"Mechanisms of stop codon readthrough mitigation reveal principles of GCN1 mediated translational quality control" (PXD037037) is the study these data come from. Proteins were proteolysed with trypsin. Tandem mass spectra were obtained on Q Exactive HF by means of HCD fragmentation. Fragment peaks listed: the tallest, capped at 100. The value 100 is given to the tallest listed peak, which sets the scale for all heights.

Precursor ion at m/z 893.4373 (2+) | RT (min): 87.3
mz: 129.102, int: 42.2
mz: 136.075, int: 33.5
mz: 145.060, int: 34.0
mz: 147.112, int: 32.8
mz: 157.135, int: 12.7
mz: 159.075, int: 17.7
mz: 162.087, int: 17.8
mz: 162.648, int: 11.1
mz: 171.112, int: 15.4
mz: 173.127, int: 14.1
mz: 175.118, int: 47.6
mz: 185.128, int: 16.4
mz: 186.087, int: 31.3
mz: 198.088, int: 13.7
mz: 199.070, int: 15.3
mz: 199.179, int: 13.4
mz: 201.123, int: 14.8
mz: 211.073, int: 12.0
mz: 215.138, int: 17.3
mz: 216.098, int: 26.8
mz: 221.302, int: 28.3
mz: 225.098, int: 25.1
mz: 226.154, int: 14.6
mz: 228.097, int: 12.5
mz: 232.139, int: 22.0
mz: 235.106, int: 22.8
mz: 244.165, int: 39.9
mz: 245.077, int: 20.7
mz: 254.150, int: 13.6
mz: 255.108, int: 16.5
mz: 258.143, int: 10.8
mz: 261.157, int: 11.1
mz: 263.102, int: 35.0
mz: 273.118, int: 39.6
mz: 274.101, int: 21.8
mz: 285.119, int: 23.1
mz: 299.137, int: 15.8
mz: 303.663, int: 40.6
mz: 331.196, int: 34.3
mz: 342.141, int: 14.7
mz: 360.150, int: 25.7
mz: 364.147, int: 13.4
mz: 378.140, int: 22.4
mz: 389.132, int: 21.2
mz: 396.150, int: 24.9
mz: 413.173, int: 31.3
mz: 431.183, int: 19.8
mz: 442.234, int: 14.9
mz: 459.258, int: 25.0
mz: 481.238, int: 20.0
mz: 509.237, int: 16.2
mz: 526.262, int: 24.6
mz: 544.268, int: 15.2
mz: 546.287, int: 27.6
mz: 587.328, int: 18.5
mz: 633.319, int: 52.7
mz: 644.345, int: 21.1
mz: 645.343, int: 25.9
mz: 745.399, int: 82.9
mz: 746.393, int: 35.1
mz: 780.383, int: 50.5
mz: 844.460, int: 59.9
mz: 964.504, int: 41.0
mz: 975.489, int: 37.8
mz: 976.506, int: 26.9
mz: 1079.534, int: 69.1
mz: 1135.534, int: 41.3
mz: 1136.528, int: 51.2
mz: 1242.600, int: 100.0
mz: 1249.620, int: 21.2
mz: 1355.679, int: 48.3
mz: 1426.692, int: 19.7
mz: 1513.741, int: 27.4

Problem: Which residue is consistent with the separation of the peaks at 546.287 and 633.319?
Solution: They sit 87.032 apart, and that matches serine (S) (residue mass 87.032).

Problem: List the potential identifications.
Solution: SGQSALYDALFSSQSPK 0.99

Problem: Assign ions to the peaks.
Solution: 147.112 is y(1) | 244.165 is y(2) | 331.196 is y(3) | 459.258 is y(4) | 546.287 is y(5) | 633.319 is y(6) | 780.383 is y(7) | 964.504 is y(9) | 1079.534 is y(10) | 1242.600 is y(11) | 1355.679 is y(12) | 1513.741 is y(14) | 145.060 is b(2) | 273.118 is b(3) | 360.150 is b(4) | 431.183 is b(5) | 544.268 is b(6) | 129.102 is y(1)-18 | 226.154 is y(2)-18 | 442.234 is y(4)-17 | 255.108 is b(3)-18 | 342.141 is b(4)-18 | 413.173 is b(5)-18 | 526.262 is b(6)-18 | 1135.534 is b(11)-18 | 1136.528 is b(11)-17 | 159.075 is internal-SA | 185.128 is internal-AL | 186.087 is internal-GQ | 198.088 is internal-QS-18 | 216.098 is internal-QS | 235.106 is internal-FS | 261.157 is internal-LF | 136.075 is imm(Y)